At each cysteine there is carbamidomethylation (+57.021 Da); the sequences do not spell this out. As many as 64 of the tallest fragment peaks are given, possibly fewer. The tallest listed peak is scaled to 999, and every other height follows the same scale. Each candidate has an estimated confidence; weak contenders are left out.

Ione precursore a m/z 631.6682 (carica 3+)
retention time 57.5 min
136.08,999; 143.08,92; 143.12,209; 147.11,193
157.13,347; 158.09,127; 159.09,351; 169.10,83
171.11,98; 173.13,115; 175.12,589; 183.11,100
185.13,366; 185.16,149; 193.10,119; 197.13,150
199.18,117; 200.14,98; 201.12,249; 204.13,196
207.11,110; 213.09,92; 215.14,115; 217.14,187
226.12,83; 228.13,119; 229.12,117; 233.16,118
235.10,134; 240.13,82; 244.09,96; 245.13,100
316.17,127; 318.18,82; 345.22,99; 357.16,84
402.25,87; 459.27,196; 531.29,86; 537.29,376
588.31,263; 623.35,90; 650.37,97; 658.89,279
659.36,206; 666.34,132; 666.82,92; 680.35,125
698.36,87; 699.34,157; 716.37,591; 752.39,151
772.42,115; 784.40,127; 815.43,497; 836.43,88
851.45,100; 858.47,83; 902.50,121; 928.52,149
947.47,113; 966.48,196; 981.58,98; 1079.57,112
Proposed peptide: no peptide assigned

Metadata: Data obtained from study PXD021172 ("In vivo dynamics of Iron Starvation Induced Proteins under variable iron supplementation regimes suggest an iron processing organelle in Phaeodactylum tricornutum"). Organism: Phaeodactylum tricornutum. Experimental condition: material: cells. The protein sample was treated with trypsin for digestion. Data were collected on Q Exactive Plus.